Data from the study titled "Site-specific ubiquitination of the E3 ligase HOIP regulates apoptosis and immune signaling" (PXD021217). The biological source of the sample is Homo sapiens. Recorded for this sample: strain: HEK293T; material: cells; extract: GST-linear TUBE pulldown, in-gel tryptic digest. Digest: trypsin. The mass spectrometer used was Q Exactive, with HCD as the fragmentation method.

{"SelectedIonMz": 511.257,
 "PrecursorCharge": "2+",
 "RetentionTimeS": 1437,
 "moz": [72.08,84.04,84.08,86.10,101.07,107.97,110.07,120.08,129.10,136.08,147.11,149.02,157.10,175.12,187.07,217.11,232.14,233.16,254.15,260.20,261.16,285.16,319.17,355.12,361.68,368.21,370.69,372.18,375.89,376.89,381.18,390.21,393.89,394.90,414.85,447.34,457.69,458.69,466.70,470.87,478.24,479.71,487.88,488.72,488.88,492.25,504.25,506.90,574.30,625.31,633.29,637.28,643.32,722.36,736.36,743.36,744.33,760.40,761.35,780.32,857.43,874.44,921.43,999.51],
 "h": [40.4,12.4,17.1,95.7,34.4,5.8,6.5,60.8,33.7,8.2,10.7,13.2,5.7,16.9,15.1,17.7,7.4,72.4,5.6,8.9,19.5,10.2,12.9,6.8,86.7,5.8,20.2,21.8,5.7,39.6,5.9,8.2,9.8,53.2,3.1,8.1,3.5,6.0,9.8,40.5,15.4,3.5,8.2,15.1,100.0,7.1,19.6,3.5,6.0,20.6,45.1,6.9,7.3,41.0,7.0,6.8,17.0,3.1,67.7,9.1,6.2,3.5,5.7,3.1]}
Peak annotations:
84.04	immonium E-H2O
86.10	immonium L/I
101.07	immonium Q
120.08	immonium F
175.12	y1
232.14	y2
233.16	a2
261.16	b2
319.17	y3
372.18	y7-H2O^2+
381.18	y7^2+
390.21	y4
504.25	y5
633.29	y6
744.33	y7-NH3
761.35	y7
874.44	y8
Best hit: FLQENASGR (99%)
Modifications: none
Molecular formula: C43H68N14O15
Calculated monoisotopic mass: 1020.4989 Da
Intensity explained: 40%
Neutral mass: 1020.499 Da
Order not shown by the fragments: none